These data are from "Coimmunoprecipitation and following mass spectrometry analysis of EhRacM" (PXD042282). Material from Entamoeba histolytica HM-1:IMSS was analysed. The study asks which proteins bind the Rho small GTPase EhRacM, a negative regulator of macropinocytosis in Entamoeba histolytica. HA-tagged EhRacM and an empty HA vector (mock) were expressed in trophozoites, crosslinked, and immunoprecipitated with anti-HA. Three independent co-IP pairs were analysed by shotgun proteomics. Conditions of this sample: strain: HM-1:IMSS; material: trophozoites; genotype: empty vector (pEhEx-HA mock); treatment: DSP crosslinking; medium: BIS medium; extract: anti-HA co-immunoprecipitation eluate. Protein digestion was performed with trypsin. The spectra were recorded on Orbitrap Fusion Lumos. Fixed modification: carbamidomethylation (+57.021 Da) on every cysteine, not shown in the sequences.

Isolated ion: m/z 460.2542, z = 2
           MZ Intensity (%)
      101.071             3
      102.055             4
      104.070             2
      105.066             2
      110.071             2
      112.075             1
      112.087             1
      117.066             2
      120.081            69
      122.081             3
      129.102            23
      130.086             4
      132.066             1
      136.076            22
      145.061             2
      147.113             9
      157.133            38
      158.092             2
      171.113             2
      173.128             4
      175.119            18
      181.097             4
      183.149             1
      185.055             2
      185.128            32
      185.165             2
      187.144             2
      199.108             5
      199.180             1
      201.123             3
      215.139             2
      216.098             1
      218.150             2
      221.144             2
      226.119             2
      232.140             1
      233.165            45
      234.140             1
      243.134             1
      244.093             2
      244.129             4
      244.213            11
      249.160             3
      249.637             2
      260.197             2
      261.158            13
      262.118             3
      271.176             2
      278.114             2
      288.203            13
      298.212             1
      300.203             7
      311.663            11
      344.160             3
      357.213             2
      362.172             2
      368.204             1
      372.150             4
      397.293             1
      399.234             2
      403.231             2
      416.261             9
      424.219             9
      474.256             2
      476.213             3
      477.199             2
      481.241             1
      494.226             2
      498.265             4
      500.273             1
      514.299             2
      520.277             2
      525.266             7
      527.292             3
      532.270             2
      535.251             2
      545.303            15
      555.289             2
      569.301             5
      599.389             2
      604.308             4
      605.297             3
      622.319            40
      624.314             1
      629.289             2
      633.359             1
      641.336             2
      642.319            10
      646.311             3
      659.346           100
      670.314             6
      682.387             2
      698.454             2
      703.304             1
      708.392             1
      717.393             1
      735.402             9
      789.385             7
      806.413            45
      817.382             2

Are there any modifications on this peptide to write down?
No, none to report.

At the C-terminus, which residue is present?
Arginine, R.

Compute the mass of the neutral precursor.
With 1.00728 as the proton mass, (m/z − 1.00728) × 2 = 918.494 Da.

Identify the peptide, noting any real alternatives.
LFNEQIR - near certain

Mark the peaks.
imm. Q = 101.071; imm. E = 102.055; imm. R-17 = 112.087; imm. F = 120.081; y1-17 = 158.092; y1 = 175.119; internal NE-28 = 216.098; a2 = 233.165; internal NE = 244.093; b2 = 261.158; internal FN = 262.118; y2-17 = 271.176; y2 = 288.203; internal NEQ = 372.150; y3-17 = 399.234; y3 = 416.261; y4-18 = 527.292; y4 = 545.303; y5-18 = 641.336; y5-17 = 642.319; y5 = 659.346; y6-17 = 789.385; y6 = 806.413
Further peaks fit a co-eluting peptide: AIIPTYNK, charge 2, m/z 460.27; its peaks: y1 = 147.113; b2 = 185.128; b3 = 298.212; y3 = 424.219; y4 = 525.266; y5 = 622.319; y6 = 735.402